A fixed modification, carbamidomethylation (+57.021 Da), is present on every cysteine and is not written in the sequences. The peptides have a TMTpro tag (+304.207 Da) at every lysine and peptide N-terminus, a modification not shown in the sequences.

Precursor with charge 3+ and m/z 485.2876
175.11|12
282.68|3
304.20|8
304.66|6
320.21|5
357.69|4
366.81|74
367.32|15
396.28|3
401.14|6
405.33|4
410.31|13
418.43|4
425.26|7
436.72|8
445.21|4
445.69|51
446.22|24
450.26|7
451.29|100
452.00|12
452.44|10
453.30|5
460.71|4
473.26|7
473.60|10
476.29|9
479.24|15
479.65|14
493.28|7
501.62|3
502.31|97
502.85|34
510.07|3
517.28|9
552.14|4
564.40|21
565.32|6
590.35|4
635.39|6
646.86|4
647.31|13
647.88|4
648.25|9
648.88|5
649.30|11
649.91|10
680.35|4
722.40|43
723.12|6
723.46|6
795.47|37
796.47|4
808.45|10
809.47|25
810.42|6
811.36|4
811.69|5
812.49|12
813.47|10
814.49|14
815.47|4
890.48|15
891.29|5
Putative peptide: SADGSPALK - 95%
PTMs: only the fixed ones
Calculated monoisotopic mass: 1452.8433 Da
Intensity explained: 50%
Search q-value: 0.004
From protein: Glutathione synthetase (GSS, P48637)
Observed mass: 1452.841 Da
Fragment assignments:
y1: 451.29
b8(2+): 502.31
y4(2+): 366.81
b7(2+): 445.69
b5: 722.40
y2: 564.40
b7: 890.48
precursor-H2O(3+): 479.65
y5(2+) or b6(2+): 410.31
b7-H2O(2+): 436.72
y2 M+1: 565.32
b7 M+1: 891.29

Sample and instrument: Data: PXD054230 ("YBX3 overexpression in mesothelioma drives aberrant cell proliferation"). Sample from Homo sapiens. Sample conditions: material: cultured cells; mixed conditions: mesothelioma patient-derived cell lines 7T, 8T, 13T and healthy primary control cells. The proteins underwent trypsin digestion. Instrument: Orbitrap Fusion Lumos (fragmentation by CID). Fragment masses are of low resolution, good to about 0.5 m/z.